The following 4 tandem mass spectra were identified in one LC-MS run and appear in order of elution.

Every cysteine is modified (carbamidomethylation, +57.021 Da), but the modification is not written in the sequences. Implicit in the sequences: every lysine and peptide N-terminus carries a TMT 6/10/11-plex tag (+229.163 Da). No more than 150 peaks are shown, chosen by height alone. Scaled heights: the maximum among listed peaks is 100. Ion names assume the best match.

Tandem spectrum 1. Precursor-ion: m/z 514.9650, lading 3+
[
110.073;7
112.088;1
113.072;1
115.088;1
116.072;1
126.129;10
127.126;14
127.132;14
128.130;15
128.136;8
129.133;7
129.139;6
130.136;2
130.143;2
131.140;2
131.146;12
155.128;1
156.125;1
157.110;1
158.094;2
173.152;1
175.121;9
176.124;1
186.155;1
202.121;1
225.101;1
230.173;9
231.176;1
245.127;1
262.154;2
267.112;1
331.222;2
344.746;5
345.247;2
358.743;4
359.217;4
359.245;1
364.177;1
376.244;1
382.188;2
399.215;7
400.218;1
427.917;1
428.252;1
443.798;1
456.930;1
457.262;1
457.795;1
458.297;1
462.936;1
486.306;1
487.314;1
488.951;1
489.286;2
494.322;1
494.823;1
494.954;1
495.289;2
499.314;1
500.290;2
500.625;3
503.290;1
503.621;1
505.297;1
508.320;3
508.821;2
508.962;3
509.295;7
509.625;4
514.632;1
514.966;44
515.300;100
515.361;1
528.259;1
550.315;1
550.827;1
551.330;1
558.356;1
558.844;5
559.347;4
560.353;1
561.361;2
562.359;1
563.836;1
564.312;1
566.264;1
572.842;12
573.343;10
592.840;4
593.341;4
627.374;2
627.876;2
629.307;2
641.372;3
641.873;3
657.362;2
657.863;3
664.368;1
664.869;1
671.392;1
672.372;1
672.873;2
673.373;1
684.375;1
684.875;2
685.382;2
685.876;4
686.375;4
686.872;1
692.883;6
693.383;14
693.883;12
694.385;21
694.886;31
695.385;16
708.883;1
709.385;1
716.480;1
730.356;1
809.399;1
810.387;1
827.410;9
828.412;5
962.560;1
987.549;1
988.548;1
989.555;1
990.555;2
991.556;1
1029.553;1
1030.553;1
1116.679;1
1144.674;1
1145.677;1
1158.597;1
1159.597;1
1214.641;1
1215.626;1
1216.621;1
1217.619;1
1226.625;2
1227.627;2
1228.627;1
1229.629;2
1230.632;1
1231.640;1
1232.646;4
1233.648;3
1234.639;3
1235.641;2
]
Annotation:
m/z 175.121: y(1) +R
m/z 262.154: y(2) +S
m/z 399.215: y(3) +H
m/z 528.259: y(4) +E
m/z 629.307: y(5) +T
m/z 730.356: y(6) +T
m/z 827.410: y(7) +P
m/z 592.840: y(8)^2+ +K
m/z 359.217: b(1) +E
m/z 716.480: b(2) +K
m/z 358.743: b(2)^2+
m/z 457.795: b(4)^2+ +PT
m/z 508.320: b(5)^2+ +T
m/z 1144.674: b(6) +E
m/z 572.842: b(6)^2+
m/z 641.372: b(7)^2+ +H
m/z 157.110: y(1)-18
m/z 158.094: y(1)-17
m/z 245.127: y(2)-17
m/z 382.188: y(3)-17
m/z 809.399: y(7)-18
m/z 810.387: y(7)-17
m/z 499.314: b(5)-18^2+
m/z 563.836: b(6)-18^2+
m/z 331.222: a(1)
m/z 1116.679: a(6)
m/z 508.962: parent-18^3+
m/z 509.295: parent-17^3+
m/z 514.966: parent^3+
m/z 566.264: int PTTEH
m/z 110.073: H immonium
m/z 112.088: R-17 immonium
m/z 230.173: whole tag
m/z 126.129: reporter
m/z 127.126: reporter
m/z 127.132: reporter
m/z 128.130: reporter
m/z 128.136: reporter
m/z 129.133: reporter
m/z 129.139: reporter
m/z 130.136: reporter
m/z 130.143: reporter
m/z 131.140: reporter
m/z 131.146: reporter
m/z 176.124: y(1) isotope
m/z 231.176: whole tag isotope
m/z 359.245: b(2)^2+ isotope
m/z 400.218: y(3) isotope
m/z 458.297: b(4)^2+ isotope
m/z 508.821: b(5)^2+ isotope
m/z 509.625: parent-17^3+ isotope
m/z 573.343: b(6)^2+ isotope
m/z 593.341: y(8)^2+ isotope
m/z 641.873: b(7)^2+ isotope
m/z 828.412: y(7) isotope
m/z 1145.677: b(6) isotope
Proposed peptide: EKPTTEHSR (prob. 99%)
Modifications: only the fixed ones | Chemical formula: C60[13C]8H113N17[15N]2O21 | Theoretical neutral mass: 1541.8567 Da | Precursor mass error: +10.6 ppm | Neutral mass: 1541.873 Da

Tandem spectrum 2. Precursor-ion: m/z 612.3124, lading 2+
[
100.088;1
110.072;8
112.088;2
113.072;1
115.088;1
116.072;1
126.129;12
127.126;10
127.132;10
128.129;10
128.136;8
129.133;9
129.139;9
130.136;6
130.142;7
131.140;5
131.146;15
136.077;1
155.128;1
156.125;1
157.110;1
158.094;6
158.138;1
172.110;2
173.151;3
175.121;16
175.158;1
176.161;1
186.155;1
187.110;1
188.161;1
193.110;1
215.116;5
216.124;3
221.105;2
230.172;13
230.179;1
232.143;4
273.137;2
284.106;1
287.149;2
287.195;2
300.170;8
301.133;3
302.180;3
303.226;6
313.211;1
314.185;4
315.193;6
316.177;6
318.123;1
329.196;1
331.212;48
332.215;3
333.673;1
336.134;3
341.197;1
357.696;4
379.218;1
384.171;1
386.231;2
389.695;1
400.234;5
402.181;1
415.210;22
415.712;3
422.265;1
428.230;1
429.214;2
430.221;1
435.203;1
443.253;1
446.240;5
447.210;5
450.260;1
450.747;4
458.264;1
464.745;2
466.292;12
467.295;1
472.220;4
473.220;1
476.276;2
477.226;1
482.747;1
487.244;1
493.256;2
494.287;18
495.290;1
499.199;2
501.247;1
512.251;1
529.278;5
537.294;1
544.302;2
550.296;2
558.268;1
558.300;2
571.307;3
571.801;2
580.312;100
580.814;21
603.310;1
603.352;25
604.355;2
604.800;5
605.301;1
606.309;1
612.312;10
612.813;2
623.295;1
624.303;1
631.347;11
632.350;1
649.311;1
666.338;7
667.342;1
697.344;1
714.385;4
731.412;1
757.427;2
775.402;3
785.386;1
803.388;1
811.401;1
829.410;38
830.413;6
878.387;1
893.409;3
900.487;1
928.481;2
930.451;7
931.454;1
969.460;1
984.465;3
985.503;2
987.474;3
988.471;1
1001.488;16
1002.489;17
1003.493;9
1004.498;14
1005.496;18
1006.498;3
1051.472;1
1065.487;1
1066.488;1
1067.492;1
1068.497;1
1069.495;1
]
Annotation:
m/z 175.121: y(1) +R
m/z 232.143: y(2) +G
m/z 331.212: y(3) +V
m/z 446.240: y(4) +D
m/z 494.287: b(2) +TY
m/z 631.347: b(3) +H
m/z 389.695: b(4)^2+ +M[+15.9949]
m/z 893.409: b(5) +D
m/z 447.210: b(5)^2+
m/z 157.110: y(1)-18
m/z 158.094: y(1)-17
m/z 215.116: y(2)-17
m/z 314.185: y(3)-17
m/z 428.230: y(4)-18
m/z 429.214: y(4)-17
m/z 529.278: y(5)-64
m/z 666.338: y(6)-64
m/z 476.276: b(2)-18
m/z 714.385: b(4)-64
m/z 829.410: b(5)-64
m/z 928.481: b(6)-64
m/z 985.503: b(7)-64
m/z 303.226: a(1)
m/z 466.292: a(2)
m/z 603.352: a(3)
m/z 580.312: parent-64^2+
m/z 603.310: parent-18^2+
m/z 612.312: parent^2+
m/z 499.199: int HM[+15.9949]DV
m/z 110.072: H immonium
m/z 112.088: R-17 immonium
m/z 136.077: Y immonium
m/z 230.172: whole tag
m/z 126.129: reporter
m/z 127.126: reporter
m/z 127.132: reporter
m/z 128.129: reporter
m/z 128.136: reporter
m/z 129.133: reporter
m/z 129.139: reporter
m/z 130.136: reporter
m/z 130.142: reporter
m/z 131.140: reporter
m/z 131.146: reporter
m/z 332.215: y(3) isotope
m/z 430.221: y(4)-17 isotope
m/z 467.295: a(2) isotope
m/z 495.290: b(2) isotope
m/z 580.814: parent-64^2+ isotope
m/z 604.355: a(3) isotope
m/z 612.813: parent^2+ isotope
m/z 632.350: b(3) isotope
m/z 667.342: y(6)-64 isotope
m/z 830.413: b(5)-64 isotope
Proposed peptide: TYHM[+15.9949]DVGR (prob. 99%)
Modifications: oxidation on M4 | Chemical formula: C49[13C]4H83N14[15N]O16S | Theoretical neutral mass: 1222.5967 Da | Precursor mass error: +11.0 ppm | Neutral mass: 1222.610 Da

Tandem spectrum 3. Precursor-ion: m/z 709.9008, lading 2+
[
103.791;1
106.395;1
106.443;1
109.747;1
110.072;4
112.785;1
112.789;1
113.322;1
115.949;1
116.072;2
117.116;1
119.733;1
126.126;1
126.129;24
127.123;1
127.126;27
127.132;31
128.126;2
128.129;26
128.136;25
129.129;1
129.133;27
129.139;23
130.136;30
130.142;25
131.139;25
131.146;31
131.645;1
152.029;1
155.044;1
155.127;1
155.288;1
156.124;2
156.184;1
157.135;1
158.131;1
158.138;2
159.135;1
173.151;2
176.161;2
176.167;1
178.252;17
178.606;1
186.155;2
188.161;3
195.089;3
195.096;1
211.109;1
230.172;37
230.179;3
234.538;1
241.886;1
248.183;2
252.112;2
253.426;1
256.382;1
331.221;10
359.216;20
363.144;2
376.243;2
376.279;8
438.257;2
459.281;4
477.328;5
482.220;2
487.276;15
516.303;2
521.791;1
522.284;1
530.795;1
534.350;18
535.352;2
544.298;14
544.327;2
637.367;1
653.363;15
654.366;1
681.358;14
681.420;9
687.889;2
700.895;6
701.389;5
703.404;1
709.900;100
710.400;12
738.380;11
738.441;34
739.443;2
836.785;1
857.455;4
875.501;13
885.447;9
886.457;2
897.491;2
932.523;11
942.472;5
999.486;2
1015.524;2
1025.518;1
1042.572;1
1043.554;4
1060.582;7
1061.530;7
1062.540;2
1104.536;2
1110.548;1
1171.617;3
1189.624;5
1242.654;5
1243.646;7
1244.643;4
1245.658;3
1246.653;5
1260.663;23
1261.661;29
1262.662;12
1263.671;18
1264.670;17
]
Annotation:
m/z 376.279: y(1) +K
m/z 477.328: y(2) +T
m/z 534.350: y(3) +G
m/z 681.420: y(4) +F
m/z 738.441: y(5) +G
m/z 875.501: y(6) +H
m/z 438.257: y(6)^2+
m/z 932.523: y(7) +G
m/z 1060.582: y(8) +Q
m/z 530.795: y(8)^2+
m/z 359.216: b(1) +E
m/z 487.276: b(2) +Q
m/z 544.298: b(3) +G
m/z 681.358: b(4) +H
m/z 738.380: b(5) +G
m/z 885.447: b(6) +F
m/z 942.472: b(7) +G
m/z 1042.572: y(8)-18
m/z 1043.554: y(8)-17
m/z 521.791: y(8)-18^2+
m/z 522.284: y(8)-17^2+
m/z 1025.518: b(8)-18
m/z 331.221: a(1)
m/z 459.281: a(2)
m/z 516.303: a(3)
m/z 653.363: a(4)
m/z 857.455: a(6)
m/z 700.895: parent-18^2+
m/z 709.900: parent^2+
m/z 195.089: int GH
m/z 252.112: int GHG
m/z 110.072: H immonium
m/z 230.172: whole tag
m/z 126.126: reporter
m/z 126.129: reporter
m/z 127.123: reporter
m/z 127.126: reporter
m/z 127.132: reporter
m/z 128.126: reporter
m/z 128.129: reporter
m/z 128.136: reporter
m/z 129.129: reporter
m/z 129.133: reporter
m/z 129.139: reporter
m/z 130.136: reporter
m/z 130.142: reporter
m/z 131.139: reporter
m/z 131.146: reporter
m/z 535.352: y(3) isotope
m/z 654.366: a(4) isotope
m/z 710.400: parent^2+ isotope
m/z 739.443: y(5) isotope
m/z 886.457: b(6) isotope
Proposed peptide: EQGHGFGTK (prob. 99%)
Modifications: only the fixed ones | Chemical formula: C57[13C]8H101N15[15N]2O18 | Theoretical neutral mass: 1417.7720 Da | Precursor mass error: +10.6 ppm | Neutral mass: 1417.787 Da

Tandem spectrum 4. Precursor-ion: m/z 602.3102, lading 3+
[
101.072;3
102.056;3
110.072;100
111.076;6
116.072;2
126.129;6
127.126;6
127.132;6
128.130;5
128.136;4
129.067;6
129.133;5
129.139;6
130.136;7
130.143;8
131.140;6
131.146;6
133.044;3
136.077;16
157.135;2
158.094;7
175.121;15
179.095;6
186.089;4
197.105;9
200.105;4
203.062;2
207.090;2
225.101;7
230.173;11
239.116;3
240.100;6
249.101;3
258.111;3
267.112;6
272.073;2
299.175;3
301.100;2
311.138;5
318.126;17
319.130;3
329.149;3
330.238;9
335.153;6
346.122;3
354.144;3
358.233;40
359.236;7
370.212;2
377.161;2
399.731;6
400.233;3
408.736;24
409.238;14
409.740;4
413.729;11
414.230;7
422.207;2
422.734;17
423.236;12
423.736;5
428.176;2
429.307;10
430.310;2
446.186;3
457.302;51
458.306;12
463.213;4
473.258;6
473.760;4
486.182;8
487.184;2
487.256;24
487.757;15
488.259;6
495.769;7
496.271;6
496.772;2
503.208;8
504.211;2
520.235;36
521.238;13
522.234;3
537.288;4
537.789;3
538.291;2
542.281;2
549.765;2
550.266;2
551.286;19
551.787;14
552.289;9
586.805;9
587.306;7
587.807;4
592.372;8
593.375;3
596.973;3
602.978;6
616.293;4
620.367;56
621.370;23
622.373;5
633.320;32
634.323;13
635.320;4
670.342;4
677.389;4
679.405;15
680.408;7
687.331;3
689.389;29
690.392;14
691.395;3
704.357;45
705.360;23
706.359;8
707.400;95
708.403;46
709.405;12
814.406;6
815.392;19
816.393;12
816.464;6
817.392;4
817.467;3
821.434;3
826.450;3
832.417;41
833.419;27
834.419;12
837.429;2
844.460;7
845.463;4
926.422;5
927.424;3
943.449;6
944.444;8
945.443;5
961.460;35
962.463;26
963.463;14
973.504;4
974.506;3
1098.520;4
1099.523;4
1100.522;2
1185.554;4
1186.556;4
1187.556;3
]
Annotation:
m/z 175.121: y(1) +R
m/z 335.153: y(2) +C
m/z 463.213: y(3) +Q
m/z 520.235: y(4) +G
m/z 633.320: y(5) +L
m/z 704.357: y(6) +A
m/z 832.417: y(7) +Q
m/z 961.460: y(8) +E
m/z 1098.520: y(9) +H
m/z 549.765: y(9)^2+
m/z 1185.554: y(10) +S
m/z 358.233: b(1) +Q
m/z 457.302: b(2) +V
m/z 620.367: b(3) +Y
m/z 707.400: b(4) +S
m/z 844.460: b(5) +H
m/z 422.734: b(5)^2+
m/z 973.504: b(6) +E
m/z 487.256: b(6)^2+
m/z 551.286: b(7)^2+ +Q
m/z 586.805: b(8)^2+ +A
m/z 158.094: y(1)-17
m/z 318.126: y(2)-17
m/z 446.186: y(3)-17
m/z 503.208: y(4)-17
m/z 616.293: y(5)-17
m/z 687.331: y(6)-17
m/z 815.392: y(7)-17
m/z 943.449: y(8)-18
m/z 944.444: y(8)-17
m/z 689.389: b(4)-18
m/z 826.450: b(5)-18
m/z 413.729: b(5)-18^2+
m/z 542.281: b(7)-18^2+
m/z 330.238: a(1)
m/z 429.307: a(2)
m/z 592.372: a(3)
m/z 679.405: a(4)
m/z 816.464: a(5)
m/z 186.089: int GQ
m/z 197.105: int SH-28
m/z 200.105: int QA
m/z 207.090: int SH-18
m/z 225.101: int SH
m/z 239.116: int HE-28
m/z 240.100: int EQ-18
m/z 249.101: int HE-18
m/z 258.111: int EQ
m/z 267.112: int HE
m/z 299.175: int LGQ
m/z 311.138: int EQA-18
m/z 329.149: int EQA
m/z 346.122: int GQC
m/z 354.144: int SHE
m/z 370.212: int QALG
m/z 101.072: Q immonium
m/z 102.056: E immonium
m/z 110.072: H immonium
m/z 133.044: C(cam) immonium
m/z 136.077: Y immonium
m/z 230.173: whole tag
m/z 126.129: reporter
m/z 127.126: reporter
m/z 127.132: reporter
m/z 128.130: reporter
m/z 128.136: reporter
m/z 129.133: reporter
m/z 129.139: reporter
m/z 130.136: reporter
m/z 130.143: reporter
m/z 131.140: reporter
m/z 131.146: reporter
m/z 111.076: H immonium isotope
m/z 319.130: y(2)-17 isotope
m/z 359.236: b(1) isotope
m/z 414.230: b(5)-18^2+ isotope
m/z 423.236: b(5)^2+ isotope
m/z 423.736: b(5)^2+ 2nd isotope
m/z 430.310: a(2) isotope
m/z 458.306: b(2) isotope
m/z 487.757: b(6)^2+ isotope
m/z 488.259: b(6)^2+ 2nd isotope
m/z 504.211: y(4)-17 isotope
m/z 521.238: y(4) isotope
m/z 550.266: y(9)^2+ isotope
m/z 551.787: b(7)^2+ isotope
m/z 552.289: b(7)^2+ 2nd isotope
m/z 587.306: b(8)^2+ isotope
m/z 587.807: b(8)^2+ 2nd isotope
m/z 593.375: a(3) isotope
m/z 621.370: b(3) isotope
m/z 622.373: b(3) 2nd isotope
m/z 634.323: y(5) isotope
m/z 635.320: y(5) 2nd isotope
m/z 680.408: a(4) isotope
m/z 690.392: b(4)-18 isotope
m/z 691.395: b(4)-18 2nd isotope
m/z 705.360: y(6) isotope
m/z 706.359: y(6) 2nd isotope
m/z 708.403: b(4) isotope
m/z 709.405: b(4) 2nd isotope
m/z 816.393: y(7)-17 isotope
m/z 817.392: y(7)-17 2nd isotope
m/z 817.467: a(5) isotope
m/z 833.419: y(7) isotope
m/z 834.419: y(7) 2nd isotope
m/z 845.463: b(5) isotope
m/z 945.443: y(8)-17 isotope
m/z 962.463: y(8) isotope
m/z 963.463: y(8) 2nd isotope
m/z 974.506: b(6) isotope
m/z 1099.523: y(9) isotope
m/z 1100.522: y(9) 2nd isotope
m/z 1186.556: y(10) isotope
m/z 1187.556: y(10) 2nd isotope
Proposed peptide: QVYSHEQALGQCR (prob. 99%)
Modifications: only the fixed ones | Chemical formula: C73[13C]4H122N23[15N]O24S | Theoretical neutral mass: 1803.8889 Da | Precursor mass error: +11.0 ppm | Neutral mass: 1803.909 Da

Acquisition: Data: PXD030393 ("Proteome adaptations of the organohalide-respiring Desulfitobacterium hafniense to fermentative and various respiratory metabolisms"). Sample origin: Desulfitobacterium hafniense DCB-2. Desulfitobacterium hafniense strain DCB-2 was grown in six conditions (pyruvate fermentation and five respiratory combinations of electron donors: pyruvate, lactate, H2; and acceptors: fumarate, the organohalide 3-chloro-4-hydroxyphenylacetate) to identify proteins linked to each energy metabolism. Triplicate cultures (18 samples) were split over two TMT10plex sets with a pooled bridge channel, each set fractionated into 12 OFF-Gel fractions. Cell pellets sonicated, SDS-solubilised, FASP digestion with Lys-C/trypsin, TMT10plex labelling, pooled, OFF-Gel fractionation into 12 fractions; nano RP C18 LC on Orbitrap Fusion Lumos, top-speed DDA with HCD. Experimental condition: strain: DCB-2; material: cells; extract: OFF-Gel peptide fraction; fraction: 09. Proteolysis was carried out with trypsin. The spectra come from Orbitrap Fusion Lumos, and fragmentation was by HCD.